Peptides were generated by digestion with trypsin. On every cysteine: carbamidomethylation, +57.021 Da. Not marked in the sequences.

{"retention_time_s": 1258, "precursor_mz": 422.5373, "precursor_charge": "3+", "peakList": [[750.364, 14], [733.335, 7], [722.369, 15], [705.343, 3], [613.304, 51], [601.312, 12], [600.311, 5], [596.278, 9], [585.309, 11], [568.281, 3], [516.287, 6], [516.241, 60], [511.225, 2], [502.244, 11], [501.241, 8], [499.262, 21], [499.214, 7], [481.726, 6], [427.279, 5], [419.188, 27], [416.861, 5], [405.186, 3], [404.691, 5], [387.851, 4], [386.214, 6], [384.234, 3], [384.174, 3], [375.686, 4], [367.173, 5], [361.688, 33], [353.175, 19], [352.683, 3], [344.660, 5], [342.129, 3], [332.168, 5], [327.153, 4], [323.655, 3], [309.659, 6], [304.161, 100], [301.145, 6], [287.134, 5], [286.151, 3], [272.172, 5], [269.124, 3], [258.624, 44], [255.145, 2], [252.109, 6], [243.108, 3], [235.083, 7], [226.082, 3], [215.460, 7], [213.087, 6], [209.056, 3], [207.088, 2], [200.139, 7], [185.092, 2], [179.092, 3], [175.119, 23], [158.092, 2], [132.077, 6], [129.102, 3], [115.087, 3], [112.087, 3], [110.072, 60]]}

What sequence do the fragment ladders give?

From precursor m/z 422.5373 and charge 3+, the neutral mass comes to 1264.590 Da.

y ladder from the C-terminus, baseline water + proton = 19.018:
y1 175.119: +156.101 = R
y2 304.161: +129.042 = E
y3 419.188: +115.027 = D
y4 516.241: +97.053 = P
Whole peptide (MH+) minus the last y ion: 749.36 = unidentified residues

b series, N-terminal end first, starting from the mass of a proton (1.007):
b 384.234: +383.227 = unidentified residues
b 499.262: +115.028 = D
b 613.304: +114.042 = N
b 750.364: +137.060 = H

Putting the steps together: [gap 383.227]DNHPDER. This is not a full sequence.

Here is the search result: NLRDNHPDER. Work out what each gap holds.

NLR weighs 383.228, for the gap of 383.227.
The peptide's calculated mass is 1264.591 Da.

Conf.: 0.99
Annotated peaks:
y1: 175.119
y2: 304.161
y3: 419.188
y4: 516.241
y4²⁺: 258.624
y5²⁺: 327.153
y6²⁺: 384.174
b3: 384.234
b4: 499.262
b5: 613.304
b6: 750.364
b6²⁺: 375.686
b8²⁺: 481.726
y1-NH3: 158.092
y2-H2O: 286.151
y2-NH3: 287.134
y4-NH3: 499.214
y8-NH3²⁺: 511.225
b5-NH3: 596.278
b6-NH3: 733.335
b6-NH3²⁺: 367.173
a2: 200.139
a5: 585.309
a6: 722.369
p-NH3³⁺: 416.861
internal-PD-CO: 185.092
internal-PD: 213.087
internal-NH: 252.109
internal-PDE: 342.129
H immonium: 110.072
R-NH3 immonium: 112.087